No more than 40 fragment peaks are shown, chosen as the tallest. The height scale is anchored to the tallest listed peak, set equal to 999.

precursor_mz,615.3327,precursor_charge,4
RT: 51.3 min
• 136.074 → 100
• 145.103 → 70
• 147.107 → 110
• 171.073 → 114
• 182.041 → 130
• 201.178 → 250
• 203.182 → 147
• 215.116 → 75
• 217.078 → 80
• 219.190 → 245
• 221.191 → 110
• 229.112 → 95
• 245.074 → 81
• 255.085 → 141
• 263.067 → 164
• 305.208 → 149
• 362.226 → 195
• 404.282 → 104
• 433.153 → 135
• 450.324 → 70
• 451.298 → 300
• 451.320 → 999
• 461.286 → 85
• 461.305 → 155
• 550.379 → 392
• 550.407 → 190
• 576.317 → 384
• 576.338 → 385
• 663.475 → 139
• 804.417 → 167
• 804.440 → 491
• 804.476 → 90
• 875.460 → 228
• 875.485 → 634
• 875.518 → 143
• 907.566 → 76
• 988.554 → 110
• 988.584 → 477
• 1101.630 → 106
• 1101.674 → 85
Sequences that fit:
1) (+304.21)-GVDLDALLDM(+15.99)STDELVK(+304.21) - 0.99
Modifications: an iTRAQ 8-plex tag on the N-terminus, oxidation on M10 and an iTRAQ 8-plex tag on K17; Calculated monoisotopic mass: 2457.3134 Da; Cleavages seen: 9 of 16; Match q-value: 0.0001; Precursor neutral mass: 2457.302 Da
Peak annotations:
* 451.320 = y1+
* 461.305 = b2+
* 550.379 = y2+
* 576.338 = b3+
* 663.475 = y3+
* 804.440 = b5+
* 875.485 = b6+
* 988.554 = b7+
* 1101.630 = b8+

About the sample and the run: This one is from Arachis hypogaea. Sample conditions: run type: fraction series; material: shell; extract: high-pH reversed-phase peptide fraction; itraq channels: mixed treatment conditions. The digesting enzyme was trypsin. The measurements were made on TripleTOF 5600.